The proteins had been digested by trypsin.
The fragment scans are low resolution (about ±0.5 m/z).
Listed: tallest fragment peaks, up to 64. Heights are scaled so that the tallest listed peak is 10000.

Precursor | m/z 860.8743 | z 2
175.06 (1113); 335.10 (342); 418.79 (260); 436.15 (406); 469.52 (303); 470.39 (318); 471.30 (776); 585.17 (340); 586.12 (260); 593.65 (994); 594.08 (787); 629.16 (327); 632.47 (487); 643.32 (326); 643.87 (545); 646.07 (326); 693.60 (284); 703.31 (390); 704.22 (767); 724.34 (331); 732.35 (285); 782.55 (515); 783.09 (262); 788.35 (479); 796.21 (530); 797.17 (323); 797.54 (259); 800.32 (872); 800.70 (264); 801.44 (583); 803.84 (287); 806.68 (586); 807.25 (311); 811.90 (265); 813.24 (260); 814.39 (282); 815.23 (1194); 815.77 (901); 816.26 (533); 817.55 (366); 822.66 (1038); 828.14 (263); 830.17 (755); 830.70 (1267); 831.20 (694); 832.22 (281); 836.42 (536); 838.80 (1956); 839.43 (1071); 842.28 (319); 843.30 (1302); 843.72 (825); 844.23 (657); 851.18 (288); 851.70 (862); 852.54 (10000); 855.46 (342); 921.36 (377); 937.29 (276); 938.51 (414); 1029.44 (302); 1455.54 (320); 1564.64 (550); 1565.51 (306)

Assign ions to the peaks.
175.06 y1; 335.10 y2; 436.15 y3; 800.32 y6; 1029.44 y9; 1564.64 y13; 921.36 b8; 593.65 b10^2; 732.35 b6-17; 851.70 precursor-18^2; 1565.51 y13+i

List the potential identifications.
1) RC[Carbamidomethyl]TC[Carbamidomethyl]NGATHQVTC[Carbamidomethyl]R	99%

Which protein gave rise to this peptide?
IgGFc-binding protein (FCGBP, Q9Y6R7), residues 823 to 836.

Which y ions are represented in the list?
y1, y2, y3, y6, y9 and y13.

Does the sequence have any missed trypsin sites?
1; cleavage was missed after R1.